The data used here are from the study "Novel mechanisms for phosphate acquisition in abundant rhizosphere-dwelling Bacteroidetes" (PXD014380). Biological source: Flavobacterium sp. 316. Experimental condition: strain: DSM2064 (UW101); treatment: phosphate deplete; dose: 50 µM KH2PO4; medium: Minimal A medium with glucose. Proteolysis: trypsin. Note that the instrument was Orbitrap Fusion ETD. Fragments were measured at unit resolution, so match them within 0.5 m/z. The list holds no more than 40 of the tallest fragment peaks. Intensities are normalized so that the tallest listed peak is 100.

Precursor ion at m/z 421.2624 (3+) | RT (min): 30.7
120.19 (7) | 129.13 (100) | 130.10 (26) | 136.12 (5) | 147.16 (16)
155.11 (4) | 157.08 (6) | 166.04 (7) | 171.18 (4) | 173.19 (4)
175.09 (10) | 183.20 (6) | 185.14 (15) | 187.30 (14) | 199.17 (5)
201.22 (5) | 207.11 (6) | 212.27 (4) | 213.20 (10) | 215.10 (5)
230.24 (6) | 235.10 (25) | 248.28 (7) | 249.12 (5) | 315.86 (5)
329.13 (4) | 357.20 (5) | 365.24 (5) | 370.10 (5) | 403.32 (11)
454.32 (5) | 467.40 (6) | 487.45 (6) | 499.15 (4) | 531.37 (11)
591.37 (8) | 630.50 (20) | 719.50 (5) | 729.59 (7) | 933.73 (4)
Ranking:
* TKVTIKETLTK, secure, 99%
Modifications: none | Chemical formula: C56H104N14O18 | Matched intensity: 40% | Cleavages seen: 5 of 10 | Precursor neutral mass: 1260.765 Da | Order not fixed by the main ion series: T1-V3, T4-I5, E7-L9
Fragment ions: 129.13 [y1-H2O], 147.16 [y1], 212.27 [b2-H2O], 213.20 [b2-NH3], 248.28 [y2], 329.13 [b3], 467.40 [y8++], 591.37 [y5], 719.50 [y6], 933.73 [y8]